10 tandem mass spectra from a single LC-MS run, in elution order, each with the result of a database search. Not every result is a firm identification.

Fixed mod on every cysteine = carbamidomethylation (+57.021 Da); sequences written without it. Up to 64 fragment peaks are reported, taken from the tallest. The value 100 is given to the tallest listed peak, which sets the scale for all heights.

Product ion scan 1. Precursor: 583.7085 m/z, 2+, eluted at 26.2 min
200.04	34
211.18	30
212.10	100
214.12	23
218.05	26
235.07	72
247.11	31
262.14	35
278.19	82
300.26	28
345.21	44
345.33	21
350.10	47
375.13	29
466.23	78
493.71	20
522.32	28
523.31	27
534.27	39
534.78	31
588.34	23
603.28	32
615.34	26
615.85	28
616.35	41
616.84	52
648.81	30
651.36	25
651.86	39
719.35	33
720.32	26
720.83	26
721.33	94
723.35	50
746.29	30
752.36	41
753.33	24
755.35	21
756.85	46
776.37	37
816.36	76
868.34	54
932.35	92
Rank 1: SM(ox)DAM(ox)SS(ph)PTK
Assignment confidence: 70%
Other contenders: SM(ox)DAM(ox)S(ph)SPTK (prob. 20%)
Localization is not certain.
Ion assignments (top candidate):
200.04	34	?
211.18	30	?
212.10	100	?
214.12	23	?
218.05	26	?
235.07	72	b2+
247.11	31	?
262.14	35	?
278.19	82	?
300.26	28	?
345.21	44	y3+
345.33	21	?
350.10	47	b3+
375.13	29	?
466.23	78	?
493.71	20	?
522.32	28	?
523.31	27	?
534.27	39	?
534.78	31	?
588.34	23	?
603.28	32	?
615.34	26	?
615.85	28	?
616.35	41	?
616.84	52	?
648.81	30	?
651.36	25	?
651.86	39	?
719.35	33	y7-H3PO4+
720.32	26	?
720.83	26	?
721.33	94	?
723.35	50	?
746.29	30	y6+
752.36	41	?
753.33	24	?
755.35	21	?
756.85	46	?
776.37	37	?
816.36	76	?
868.34	54	y8-CH4SO+
932.35	92	y8+

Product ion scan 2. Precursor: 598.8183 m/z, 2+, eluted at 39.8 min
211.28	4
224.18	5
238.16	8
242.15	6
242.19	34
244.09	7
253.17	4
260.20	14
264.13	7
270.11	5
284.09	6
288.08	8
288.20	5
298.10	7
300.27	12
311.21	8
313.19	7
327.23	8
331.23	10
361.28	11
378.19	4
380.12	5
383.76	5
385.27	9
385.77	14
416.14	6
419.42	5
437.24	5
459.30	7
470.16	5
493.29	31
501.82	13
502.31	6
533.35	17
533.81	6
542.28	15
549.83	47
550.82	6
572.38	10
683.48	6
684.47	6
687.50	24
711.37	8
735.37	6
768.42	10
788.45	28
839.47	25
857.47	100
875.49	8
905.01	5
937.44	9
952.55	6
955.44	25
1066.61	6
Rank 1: LKS(ph)SELQAIK
Assignment confidence: 98%
Other contenders: nothing close
Mods: phosphorylation on S3 | Molecular formula: C49H90N13O19P
Ion assignments:
211.28	4	?
224.18	5	b2-H2O+
238.16	8	?
242.15	6	internal-LQ
242.19	34	b2+
244.09	7	?
253.17	4	?
260.20	14	y2+
264.13	7	?
270.11	5	?
284.09	6	?
288.08	8	?
288.20	5	?
298.10	7	?
300.27	12	?
311.21	8	b3-H3PO4+
313.19	7	internal-LQA
327.23	8	?
331.23	10	y3+
361.28	11	?
378.19	4	?
380.12	5	?
383.76	5	?
385.27	9	?
385.77	14	?
416.14	6	?
419.42	5	?
437.24	5	?
459.30	7	y4+
470.16	5	?
493.29	31	y9-H3PO4++
501.82	13	?
502.31	6	?
533.35	17	?
533.81	6	?
542.28	15	y9++
549.83	47	p-H3PO4++
550.82	6	?
572.38	10	y5+
683.48	6	?
684.47	6	?
687.50	24	?
711.37	8	?
735.37	6	?
768.42	10	b7-H3PO4+
788.45	28	y7+
839.47	25	b8-H3PO4+
857.47	100	y8-H3PO4+
875.49	8	?
905.01	5	?
937.44	9	b8+
952.55	6	b9-H3PO4+
955.44	25	y8+
1066.61	6	?

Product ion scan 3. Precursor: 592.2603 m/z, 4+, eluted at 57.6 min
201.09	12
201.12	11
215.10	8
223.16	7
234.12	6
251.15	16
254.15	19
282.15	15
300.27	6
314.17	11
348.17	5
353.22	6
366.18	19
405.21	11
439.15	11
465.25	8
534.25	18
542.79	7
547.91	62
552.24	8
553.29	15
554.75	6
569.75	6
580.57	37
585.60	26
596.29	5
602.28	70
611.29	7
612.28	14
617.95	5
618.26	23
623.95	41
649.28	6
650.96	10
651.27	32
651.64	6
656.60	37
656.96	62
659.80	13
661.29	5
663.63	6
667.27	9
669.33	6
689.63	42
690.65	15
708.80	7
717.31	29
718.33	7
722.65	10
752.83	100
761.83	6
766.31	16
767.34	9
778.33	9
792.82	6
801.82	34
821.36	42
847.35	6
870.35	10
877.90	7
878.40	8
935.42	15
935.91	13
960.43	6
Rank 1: EAVVDLHADDSRIS(ph)EDETER
Assignment confidence: 80%
Other contenders: EAVVDLHADDS(ph)RISEDETER (prob. 15%)
Localization is not certain.
Ion assignments (top candidate):
201.09	12	b2+
201.12	11	?
215.10	8	internal-VD
223.16	7	internal-LH-CO
234.12	6	?
251.15	16	internal-LH
254.15	19	?
282.15	15	b3-H2O+
300.27	6	?
314.17	11	internal-VVD
348.17	5	?
353.22	6	?
366.18	19	internal-DLH
405.21	11	y3+
439.15	11	?
465.25	8	internal-VDLH
534.25	18	y4+
542.79	7	?
547.91	62	?
552.24	8	?
553.29	15	?
554.75	6	?
569.75	6	?
580.57	37	y14+++
585.60	26	?
596.29	5	?
602.28	70	y10-H3PO4++
611.29	7	?
612.28	14	?
617.95	5	?
618.26	23	y15+++
623.95	41	?
649.28	6	y5+
650.96	10	?
651.27	32	y10++
651.64	6	?
656.60	37	y16+++
656.96	62	?
659.80	13	y11-H3PO4++
661.29	5	?
663.63	6	?
667.27	9	?
669.33	6	?
689.63	42	y17+++
690.65	15	?
708.80	7	?
717.31	29	y12-H3PO4++
718.33	7	?
722.65	10	y18+++
752.83	100	y13-H3PO4++
761.83	6	?
766.31	16	?
767.34	9	?
778.33	9	y6+
792.82	6	y13-H2O++
801.82	34	y13++
821.36	42	y14-H3PO4++
847.35	6	y7-H3PO4+
870.35	10	y14++
877.90	7	y15-H3PO4++
878.40	8	y15-H3PO4++ iso1
935.42	15	y16-H3PO4++
935.91	13	?
960.43	6	y8-H3PO4+

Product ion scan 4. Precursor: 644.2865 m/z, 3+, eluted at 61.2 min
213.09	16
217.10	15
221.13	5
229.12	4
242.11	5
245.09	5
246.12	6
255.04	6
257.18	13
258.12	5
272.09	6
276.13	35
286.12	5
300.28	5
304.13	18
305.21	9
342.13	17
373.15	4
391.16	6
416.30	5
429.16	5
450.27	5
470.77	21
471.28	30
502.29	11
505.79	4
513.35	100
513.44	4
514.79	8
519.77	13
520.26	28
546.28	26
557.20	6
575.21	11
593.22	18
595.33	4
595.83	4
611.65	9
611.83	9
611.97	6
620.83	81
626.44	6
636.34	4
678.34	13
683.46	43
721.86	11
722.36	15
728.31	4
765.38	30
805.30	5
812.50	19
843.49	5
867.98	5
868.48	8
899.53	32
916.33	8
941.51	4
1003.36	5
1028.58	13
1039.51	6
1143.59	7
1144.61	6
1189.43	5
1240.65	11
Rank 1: S(ph)SFSSDPDESEGIPLKR
Assignment confidence: 50%
Other contenders: SS(ph)FSSDPDESEGIPLKR (prob. 45%)
Localization is not certain.
Ion assignments (top candidate):
213.09	16	internal-DP
217.10	15	?
221.13	5	?
229.12	4	?
242.11	5	?
245.09	5	?
246.12	6	?
255.04	6	b2+
257.18	13	y4++
258.12	5	?
272.09	6	?
276.13	35	?
286.12	5	?
300.28	5	?
304.13	18	b3-H3PO4+
305.21	9	y5-NH3++
342.13	17	internal-PDE
373.15	4	?
391.16	6	b4-H3PO4+
416.30	5	y3+
429.16	5	internal-PDES
450.27	5	y8++
470.77	21	?
471.28	30	?
502.29	11	?
505.79	4	y9-H2O++
513.35	100	y4+
513.44	4	?
514.79	8	y9++
519.77	13	?
520.26	28	?
546.28	26	?
557.20	6	?
575.21	11	?
593.22	18	b6-H3PO4+
595.33	4	?
595.83	4	?
611.65	9	?
611.83	9	y11-H2O++
611.97	6	?
620.83	81	y11++
626.44	6	y5+
636.34	4	?
678.34	13	y12++
683.46	43	y6+
721.86	11	y13++
722.36	15	y13++ iso1
728.31	4	?
765.38	30	y14++
805.30	5	b8-H3PO4+
812.50	19	y7+
843.49	5	?
867.98	5	?
868.48	8	?
899.53	32	y8+
916.33	8	?
941.51	4	?
1003.36	5	?
1028.58	13	y9+
1039.51	6	?
1143.59	7	?
1144.61	6	?
1189.43	5	?
1240.65	11	y11+

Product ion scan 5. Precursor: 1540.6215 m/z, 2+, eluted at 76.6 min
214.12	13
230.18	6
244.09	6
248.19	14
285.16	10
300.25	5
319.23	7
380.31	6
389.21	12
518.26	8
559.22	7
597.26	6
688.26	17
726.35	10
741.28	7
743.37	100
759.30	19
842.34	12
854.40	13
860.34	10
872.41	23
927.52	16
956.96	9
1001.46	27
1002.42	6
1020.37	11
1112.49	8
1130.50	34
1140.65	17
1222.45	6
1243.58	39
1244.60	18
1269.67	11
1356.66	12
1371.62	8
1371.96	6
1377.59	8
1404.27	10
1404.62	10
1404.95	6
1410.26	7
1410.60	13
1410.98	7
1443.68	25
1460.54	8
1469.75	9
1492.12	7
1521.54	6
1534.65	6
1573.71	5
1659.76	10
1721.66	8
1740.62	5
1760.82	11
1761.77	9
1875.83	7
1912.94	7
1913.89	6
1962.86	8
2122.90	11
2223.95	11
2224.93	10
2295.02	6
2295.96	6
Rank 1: S(ph)ISCEEATCSDTSESILEEEPQENQK
Assignment confidence: 55%
Other contenders: SIS(ph)CEEATCSDTSESILEEEPQENQK (prob. 45%)
Localization is not certain.
Ion assignments (top candidate):
214.12	13	?
230.18	6	?
244.09	6	internal-EN
248.19	14	?
285.16	10	?
300.25	5	?
319.23	7	?
380.31	6	?
389.21	12	y3+
518.26	8	y4+
559.22	7	b5-H3PO4+
597.26	6	internal-PQENQ
688.26	17	b6-H3PO4+
726.35	10	y6-NH3+
741.28	7	?
743.37	100	y6+
759.30	19	b7-H3PO4+
842.34	12	?
854.40	13	y7-H2O+
860.34	10	b8-H3PO4+
872.41	23	y7+
927.52	16	?
956.96	9	?
1001.46	27	y8+
1002.42	6	?
1020.37	11	b9-H3PO4+
1112.49	8	y19++
1130.50	34	y9+
1140.65	17	?
1222.45	6	b11-H3PO4+
1243.58	39	y10+
1244.60	18	?
1269.67	11	?
1356.66	12	y11+
1371.62	8	?
1371.96	6	?
1377.59	8	?
1404.27	10	?
1404.62	10	?
1404.95	6	?
1410.26	7	?
1410.60	13	?
1410.98	7	?
1443.68	25	y12+
1460.54	8	?
1469.75	9	?
1492.12	7	?
1521.54	6	?
1534.65	6	?
1573.71	5	?
1659.76	10	y14+
1721.66	8	?
1740.62	5	?
1760.82	11	y15+
1761.77	9	?
1875.83	7	y16+
1912.94	7	?
1913.89	6	?
1962.86	8	y17+
2122.90	11	y18+
2223.95	11	y19+
2224.93	10	?
2295.02	6	y20+
2295.96	6	?

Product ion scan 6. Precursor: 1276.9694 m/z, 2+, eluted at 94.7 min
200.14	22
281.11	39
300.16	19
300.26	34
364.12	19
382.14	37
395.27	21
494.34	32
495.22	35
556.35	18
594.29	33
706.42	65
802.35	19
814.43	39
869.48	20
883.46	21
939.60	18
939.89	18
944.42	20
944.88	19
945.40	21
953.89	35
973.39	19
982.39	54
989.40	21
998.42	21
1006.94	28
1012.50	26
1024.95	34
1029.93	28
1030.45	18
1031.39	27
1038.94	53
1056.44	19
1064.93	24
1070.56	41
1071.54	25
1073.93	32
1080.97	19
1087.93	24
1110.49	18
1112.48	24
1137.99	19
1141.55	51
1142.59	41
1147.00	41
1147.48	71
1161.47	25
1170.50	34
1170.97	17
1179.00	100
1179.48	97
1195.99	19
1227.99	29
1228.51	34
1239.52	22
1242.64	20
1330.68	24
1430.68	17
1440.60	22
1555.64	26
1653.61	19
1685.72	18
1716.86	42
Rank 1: VEAKKEES(ph)EES(ph)DDDM(ox)GFGLFD
Assignment confidence: 99%
Other contenders: nothing close
Mods: phosphorylation on S8, phosphorylation on S11 and oxidation on M15 | Molecular formula: C100H151N23O49P2S
Ion assignments:
200.14	22	?
281.11	39	y2+
300.16	19	b3+
300.26	34	?
364.12	19	?
382.14	37	?
395.27	21	?
494.34	32	?
495.22	35	?
556.35	18	b5+
594.29	33	?
706.42	65	?
802.35	19	y7+
814.43	39	b7+
869.48	20	?
883.46	21	b8-H3PO4+
939.60	18	?
939.89	18	?
944.42	20	?
944.88	19	?
945.40	21	?
953.89	35	?
973.39	19	?
982.39	54	?
989.40	21	?
998.42	21	?
1006.94	28	?
1012.50	26	b9-H3PO4+
1024.95	34	?
1029.93	28	?
1030.45	18	?
1031.39	27	b18-H3PO4++
1038.94	53	?
1056.44	19	?
1064.93	24	?
1070.56	41	?
1071.54	25	?
1073.93	32	?
1080.97	19	?
1087.93	24	b19-H3PO4++
1110.49	18	b9+
1112.48	24	?
1137.99	19	?
1141.55	51	b10-H3PO4+
1142.59	41	?
1147.00	41	?
1147.48	71	?
1161.47	25	b20-H3PO4++
1170.50	34	?
1170.97	17	?
1179.00	100	?
1179.48	97	?
1195.99	19	?
1227.99	29	p-H3PO4++
1228.51	34	?
1239.52	22	b10+
1242.64	20	?
1330.68	24	?
1430.68	17	?
1440.60	22	?
1555.64	26	?
1653.61	19	b14-H3PO4+
1685.72	18	?
1716.86	42	?

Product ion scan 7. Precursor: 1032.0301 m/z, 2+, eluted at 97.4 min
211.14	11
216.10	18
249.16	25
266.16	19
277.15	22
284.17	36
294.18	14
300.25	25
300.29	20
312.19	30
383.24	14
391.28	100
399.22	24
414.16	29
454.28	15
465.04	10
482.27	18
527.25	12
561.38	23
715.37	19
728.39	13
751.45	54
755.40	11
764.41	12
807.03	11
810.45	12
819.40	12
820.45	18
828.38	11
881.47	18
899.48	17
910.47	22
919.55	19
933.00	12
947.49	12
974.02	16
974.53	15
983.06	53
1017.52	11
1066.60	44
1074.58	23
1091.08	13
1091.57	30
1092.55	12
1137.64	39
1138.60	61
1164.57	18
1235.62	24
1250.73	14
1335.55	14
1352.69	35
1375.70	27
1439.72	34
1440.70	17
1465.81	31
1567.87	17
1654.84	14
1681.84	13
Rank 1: TPLSTGGTLAFVS(ph)PSLAVHK
Assignment confidence: 99%
Other contenders: nothing close
Mods: phosphorylation on S13 | Molecular formula: C90H148N23O30P
Ion assignments:
211.14	11	internal-PL
216.10	18	internal-TGG
249.16	25	?
266.16	19	y2-H2O+
277.15	22	?
284.17	36	y2+
294.18	14	b3-H2O+
300.25	25	?
300.29	20	?
312.19	30	b3+
383.24	14	y3+
391.28	100	?
399.22	24	b4+
414.16	29	?
454.28	15	y4+
465.04	10	?
482.27	18	b5-H2O+
527.25	12	?
561.38	23	?
715.37	19	b8+
728.39	13	?
751.45	54	y7+
755.40	11	?
764.41	12	?
807.03	11	?
810.45	12	b9-H2O+
819.40	12	?
820.45	18	?
828.38	11	?
881.47	18	b10-H2O+
899.48	17	b10+
910.47	22	?
919.55	19	y9-H3PO4+
933.00	12	y18++
947.49	12	?
974.02	16	?
974.53	15	?
983.06	53	p-H3PO4++
1017.52	11	y9+
1066.60	44	y10-H3PO4+
1074.58	23	?
1091.08	13	?
1091.57	30	?
1092.55	12	?
1137.64	39	y11-H3PO4+
1138.60	61	?
1164.57	18	y10+
1235.62	24	y11+
1250.73	14	y12-H3PO4+
1335.55	14	?
1352.69	35	?
1375.70	27	?
1439.72	34	?
1440.70	17	?
1465.81	31	y15-H3PO4+
1567.87	17	?
1654.84	14	?
1681.84	13	?

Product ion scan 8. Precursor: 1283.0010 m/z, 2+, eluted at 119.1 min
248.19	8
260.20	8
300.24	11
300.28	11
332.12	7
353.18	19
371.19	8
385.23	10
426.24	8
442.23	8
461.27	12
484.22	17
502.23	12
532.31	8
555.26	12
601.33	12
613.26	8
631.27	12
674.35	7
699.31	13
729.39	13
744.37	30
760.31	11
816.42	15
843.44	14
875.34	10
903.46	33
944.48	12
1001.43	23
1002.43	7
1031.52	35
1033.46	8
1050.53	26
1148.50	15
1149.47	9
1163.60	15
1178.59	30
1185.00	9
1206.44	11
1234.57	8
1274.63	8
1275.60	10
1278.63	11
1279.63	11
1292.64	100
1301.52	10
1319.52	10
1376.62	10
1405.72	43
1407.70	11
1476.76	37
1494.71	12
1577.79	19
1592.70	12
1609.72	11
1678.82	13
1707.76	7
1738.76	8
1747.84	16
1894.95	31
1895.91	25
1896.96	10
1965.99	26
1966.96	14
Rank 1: GLFS(ph)DEEDSEDLFSSQS(ph)ASNLK
Assignment confidence: 98%
Other contenders: nothing close
Mods: phosphorylation on S4 and phosphorylation on S17 | Molecular formula: C101H155N25O49P2
Ion assignments:
248.19	8	?
260.20	8	y2+
300.24	11	?
300.28	11	?
332.12	7	?
353.18	19	?
371.19	8	?
385.23	10	?
426.24	8	?
442.23	8	?
461.27	12	y4+
484.22	17	?
502.23	12	b5-H3PO4+
532.31	8	y5+
555.26	12	?
601.33	12	y6-H3PO4+
613.26	8	?
631.27	12	b6-H3PO4+
674.35	7	?
699.31	13	y6+
729.39	13	y7-H3PO4+
744.37	30	?
760.31	11	b7-H3PO4+
816.42	15	y8-H3PO4+
843.44	14	?
875.34	10	b8-H3PO4+
903.46	33	y9-H3PO4+
944.48	12	?
1001.43	23	y9+
1002.43	7	?
1031.52	35	?
1033.46	8	?
1050.53	26	y10-H3PO4+
1148.50	15	y10+
1149.47	9	?
1163.60	15	y11-H3PO4+
1178.59	30	?
1185.00	9	?
1206.44	11	b11-H3PO4+
1234.57	8	?
1274.63	8	?
1275.60	10	?
1278.63	11	y12-H3PO4+
1279.63	11	y12-H3PO4+ iso1
1292.64	100	?
1301.52	10	?
1319.52	10	b12-H3PO4+
1376.62	10	y12+
1405.72	43	?
1407.70	11	y13-H3PO4+
1476.76	37	?
1494.71	12	y14-H3PO4+
1577.79	19	?
1592.70	12	y14+
1609.72	11	y15-H3PO4+
1678.82	13	?
1707.76	7	?
1738.76	8	y16-H3PO4+
1747.84	16	?
1894.95	31	?
1895.91	25	?
1896.96	10	?
1965.99	26	?
1966.96	14	?

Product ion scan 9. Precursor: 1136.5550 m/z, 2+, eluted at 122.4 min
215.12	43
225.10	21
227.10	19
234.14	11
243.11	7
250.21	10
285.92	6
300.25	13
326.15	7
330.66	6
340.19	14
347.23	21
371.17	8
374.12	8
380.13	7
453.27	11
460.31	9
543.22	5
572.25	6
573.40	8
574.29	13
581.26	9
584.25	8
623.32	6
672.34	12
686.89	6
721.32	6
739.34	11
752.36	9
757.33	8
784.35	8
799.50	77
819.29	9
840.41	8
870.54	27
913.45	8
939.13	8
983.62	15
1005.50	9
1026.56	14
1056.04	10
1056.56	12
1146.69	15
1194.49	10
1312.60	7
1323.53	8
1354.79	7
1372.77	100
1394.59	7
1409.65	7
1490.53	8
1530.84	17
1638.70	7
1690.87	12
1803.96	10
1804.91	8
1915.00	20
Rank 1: T(ph)WTLCGTPEYLAPEIILSK
Assignment confidence: 80%
Other contenders: TWT(ph)LCGTPEYLAPEIILSK (prob. 15%)
Localization is not certain.
Ion assignments (top candidate):
215.12	43	?
225.10	21	?
227.10	19	internal-PE
234.14	11	y2+
243.11	7	?
250.21	10	?
285.92	6	?
300.25	13	?
326.15	7	?
330.66	6	?
340.19	14	internal-PEI
347.23	21	y3+
371.17	8	b3-H3PO4+
374.12	8	?
380.13	7	?
453.27	11	internal-PEII
460.31	9	y4+
543.22	5	?
572.25	6	?
573.40	8	y5+
574.29	13	internal-PEYLA
581.26	9	?
584.25	8	?
623.32	6	?
672.34	12	?
686.89	6	y12++
721.32	6	?
739.34	11	?
752.36	9	?
757.33	8	?
784.35	8	?
799.50	77	y7+
819.29	9	?
840.41	8	?
870.54	27	y8+
913.45	8	?
939.13	8	?
983.62	15	y9+
1005.50	9	?
1026.56	14	?
1056.04	10	?
1056.56	12	?
1146.69	15	y10+
1194.49	10	?
1312.60	7	?
1323.53	8	?
1354.79	7	?
1372.77	100	y12+
1394.59	7	?
1409.65	7	?
1490.53	8	?
1530.84	17	y14+
1638.70	7	?
1690.87	12	y15+
1803.96	10	y16+
1804.91	8	?
1915.00	20	?

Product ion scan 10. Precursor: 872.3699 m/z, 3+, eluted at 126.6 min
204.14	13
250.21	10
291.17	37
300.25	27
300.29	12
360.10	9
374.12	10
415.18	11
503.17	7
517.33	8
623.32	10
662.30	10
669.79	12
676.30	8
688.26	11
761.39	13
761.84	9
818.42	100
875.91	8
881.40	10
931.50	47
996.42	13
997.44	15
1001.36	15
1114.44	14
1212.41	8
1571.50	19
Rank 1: AADEDWDS(ph)ELEDDLLGEDLLSGK
Assignment confidence: 90%
Other contenders: nothing close
Mods: phosphorylation on S8 | Molecular formula: C107H164N25O49P
Ion assignments:
204.14	13	y2+
250.21	10	?
291.17	37	y3+
300.25	27	?
300.29	12	?
360.10	9	internal-DED
374.12	10	?
415.18	11	internal-LGED
503.17	7	?
517.33	8	y5+
623.32	10	?
662.30	10	?
669.79	12	?
676.30	8	?
688.26	11	b6+
761.39	13	?
761.84	9	?
818.42	100	y8+
875.91	8	?
881.40	10	?
931.50	47	y9+
996.42	13	?
997.44	15	?
1001.36	15	b9-H3PO4+
1114.44	14	b10-H3PO4+
1212.41	8	b10+
1571.50	19	b13+

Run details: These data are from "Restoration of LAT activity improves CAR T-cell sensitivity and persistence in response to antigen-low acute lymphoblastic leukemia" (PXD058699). Organism of origin: Homo sapiens. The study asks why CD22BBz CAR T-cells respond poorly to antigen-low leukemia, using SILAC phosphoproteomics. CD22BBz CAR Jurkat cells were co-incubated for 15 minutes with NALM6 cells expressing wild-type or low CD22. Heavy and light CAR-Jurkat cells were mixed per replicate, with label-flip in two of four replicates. Conditions of this sample: strain: Jurkat (CD22BBz CAR clone) co-incubated with NALM6; material: cells; time: 15 min co-incubation; extract: phosphopeptides (TiO2 and Fe-NTA enrichment); fraction: high pH fraction 5. Protease for the digest: trypsin. Run on Q Exactive HF-X, fragmented with HCD.